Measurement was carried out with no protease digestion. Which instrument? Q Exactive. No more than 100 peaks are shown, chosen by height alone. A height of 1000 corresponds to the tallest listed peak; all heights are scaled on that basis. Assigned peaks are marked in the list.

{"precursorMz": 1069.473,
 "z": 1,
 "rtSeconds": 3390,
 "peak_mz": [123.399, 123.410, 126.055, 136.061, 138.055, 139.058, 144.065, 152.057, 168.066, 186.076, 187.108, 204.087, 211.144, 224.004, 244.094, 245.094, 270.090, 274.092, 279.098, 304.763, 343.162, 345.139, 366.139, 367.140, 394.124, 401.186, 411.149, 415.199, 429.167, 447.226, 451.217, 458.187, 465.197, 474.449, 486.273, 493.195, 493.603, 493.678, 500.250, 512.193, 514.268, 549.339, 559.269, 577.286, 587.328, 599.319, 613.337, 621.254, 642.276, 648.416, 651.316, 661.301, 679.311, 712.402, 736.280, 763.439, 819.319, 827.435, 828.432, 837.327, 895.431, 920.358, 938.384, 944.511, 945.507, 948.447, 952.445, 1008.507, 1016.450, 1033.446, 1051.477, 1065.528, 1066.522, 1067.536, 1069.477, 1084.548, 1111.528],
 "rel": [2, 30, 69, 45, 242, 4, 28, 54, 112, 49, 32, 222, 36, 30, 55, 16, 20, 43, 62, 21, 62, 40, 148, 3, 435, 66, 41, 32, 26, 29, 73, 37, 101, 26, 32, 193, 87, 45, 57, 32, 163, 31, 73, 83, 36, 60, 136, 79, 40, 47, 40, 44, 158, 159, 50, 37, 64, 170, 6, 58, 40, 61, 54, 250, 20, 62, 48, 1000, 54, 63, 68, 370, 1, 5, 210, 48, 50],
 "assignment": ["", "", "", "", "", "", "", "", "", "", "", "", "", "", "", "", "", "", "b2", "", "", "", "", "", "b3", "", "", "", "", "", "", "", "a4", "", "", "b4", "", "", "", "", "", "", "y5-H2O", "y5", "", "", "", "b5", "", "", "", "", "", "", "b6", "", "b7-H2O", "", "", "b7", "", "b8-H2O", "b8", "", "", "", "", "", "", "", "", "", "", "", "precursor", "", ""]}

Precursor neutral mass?
With 1.00728 as the proton mass, (m/z − 1.00728) × 1 = 1068.466 Da.

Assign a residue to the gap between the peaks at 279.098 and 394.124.
Observed 115.026, residue mass 115.027, matched to aspartate (D).

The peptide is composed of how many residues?
Residue count: 9.

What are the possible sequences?
DYDVQDTTL (99%)

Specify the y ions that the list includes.
y5.

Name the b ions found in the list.
b2, b3, b4, b5, b6, b7 and b8.